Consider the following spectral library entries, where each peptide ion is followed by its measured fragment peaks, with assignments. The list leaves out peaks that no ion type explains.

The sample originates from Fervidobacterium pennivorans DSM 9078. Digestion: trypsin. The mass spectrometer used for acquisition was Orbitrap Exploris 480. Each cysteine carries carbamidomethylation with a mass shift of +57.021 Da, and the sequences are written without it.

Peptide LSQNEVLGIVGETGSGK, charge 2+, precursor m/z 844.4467
(129.102 0.14) "y1-H2O",
(147.112 0.13) "y1",
(183.113 0.06) "b2-H2O",
(186.124 0.06) "y2-H2O",
(201.122 0.07) "b2",
(204.136 0.07) "y2",
(291.166 0.08) "y3",
(311.172 0.09) "b3-H2O",
(327.203 0.13) "internal GIVG",
(330.139 0.06) "internal SQN",
(343.160 0.13) "internal NEV",
(348.187 0.17) "y4",
(372.152 0.09) "internal QNE",
(399.223 0.14) "internal EVLG",
(426.198 0.09) "b4-NH3",
(443.224 0.08) "b4",
(449.235 0.35) "y5",
(456.247 0.09) "internal NEVL",
(459.181 0.13) "internal SQNE",
(554.253 0.06) "b5-H2O",
(555.242 0.15) "b5-NH3",
(572.267 0.26) "b5",
(578.273 0.10) "y6",
(635.301 0.47) "y7",
(653.320 0.07) "b6-H2O",
(654.314 0.07) "b6-NH3",
(734.368 0.45) "y8",
(841.448 0.06) "b8",
(847.451 0.13) "y9",
(904.474 1.00) "y10",
(1017.557 0.97) "y11",
(1116.626 0.47) "y12",
(1245.663 0.17) "y13",
(1359.711 0.19) "y14"
Match probability: 99%

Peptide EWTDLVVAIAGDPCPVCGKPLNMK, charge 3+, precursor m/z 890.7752
(129.102 0.50) "y1-H2O",
(147.112 0.24) "y1",
(159.091 0.36) "Imm-W",
(244.093 0.13) "internal AGD",
(270.181 0.18) "internal VVA",
(284.195 0.17) "internal VAI",
(288.134 0.33) "a2",
(298.117 0.48) "b2-H2O",
(316.125 0.25) "b2",
(328.184 0.13) "internal DLV",
(330.167 0.23) "internal TDL",
(392.195 0.14) "y3",
(454.211 0.13) "internal PCPV",
(514.190 0.51) "b4-H2O",
(532.209 0.15) "b4",
(542.274 0.21) "internal PVCGK",
(572.305 0.25) "y10^2+",
(602.334 0.66) "y5",
(627.277 0.30) "b5-H2O",
(700.845 0.83) "y12^2+",
(726.342 0.23) "b6-H2O",
(786.872 0.15) "y14^2+",
(787.457 0.17) "y7",
(822.386 0.31) "y15^2+",
(878.929 0.13) "y16^2+",
(914.454 0.28) "b8",
(947.476 0.31) "y8",
(963.977 0.15) "y18^2+",
(1143.600 1.00) "y10",
(1400.685 0.82) "y12",
(1572.730 0.16) "y14",
(1643.766 0.21) "y15"
Match probability: 99%

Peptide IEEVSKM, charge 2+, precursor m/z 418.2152
(150.058 0.13) "y1",
(215.139 1.00) "a2",
(243.134 0.54) "b2",
(278.154 0.37) "y2",
(315.204 0.07) "internal VSK",
(340.150 0.06) "internal EEV-H2O",
(358.158 0.08) "internal EEV",
(365.186 0.56) "y3",
(372.176 0.09) "b3",
(464.254 0.19) "y4",
(575.289 0.17) "y5-H2O",
(593.294 0.36) "y5",
(722.338 0.38) "y6"
Match probability: 99%

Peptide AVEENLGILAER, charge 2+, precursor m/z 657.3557
(143.118 1.00) "a2",
(158.092 0.03) "y1-NH3",
(171.113 0.62) "b2",
(175.119 0.20) "y1",
(200.139 0.02) "internal NL-CO",
(201.087 0.02) "internal AE",
(201.123 0.04) "internal VE-CO",
(228.133 0.04) "internal NL",
(229.118 0.05) "internal VE",
(231.097 0.05) "internal EE-CO",
(241.082 0.10) "internal EE-H2O",
(244.093 0.03) "internal EN",
(259.092 0.13) "internal EE",
(272.160 0.02) "a3",
(284.195 0.03) "internal LGI",
(285.154 0.01) "internal NLG",
(287.132 0.02) "y2-NH3",
(300.155 0.14) "b3",
(304.162 0.08) "y2",
(339.167 0.03) "internal ENL-H2O",
(355.124 0.18) "internal EEN-H2O",
(357.177 0.02) "internal ENL",
(358.169 0.06) "y3-NH3",
(373.135 0.11) "internal EEN",
(375.198 0.20) "y3",
(398.240 0.01) "internal NLGI",
(411.189 0.02) "b4-H2O",
(414.200 0.02) "internal ENLG",
(429.198 0.04) "b4",
(471.257 0.03) "y4-NH3",
(486.221 0.03) "internal EENL",
(488.281 0.41) "y4",
(525.227 0.04) "b5-H2O",
(526.214 0.07) "b5-NH3",
(543.240 0.04) "b5",
(601.365 0.17) "y5",
(639.301 0.03) "b6-NH3",
(696.325 0.02) "b7-NH3",
(771.471 0.34) "y7",
(868.487 0.04) "y8-NH3",
(885.513 0.50) "y8",
(996.546 0.04) "y9-H2O",
(997.529 0.06) "y9-NH3",
(1014.556 0.44) "y9",
(1125.578 0.09) "y10-H2O",
(1126.576 0.12) "y10-NH3",
(1143.597 0.65) "y10"
Match probability: 99%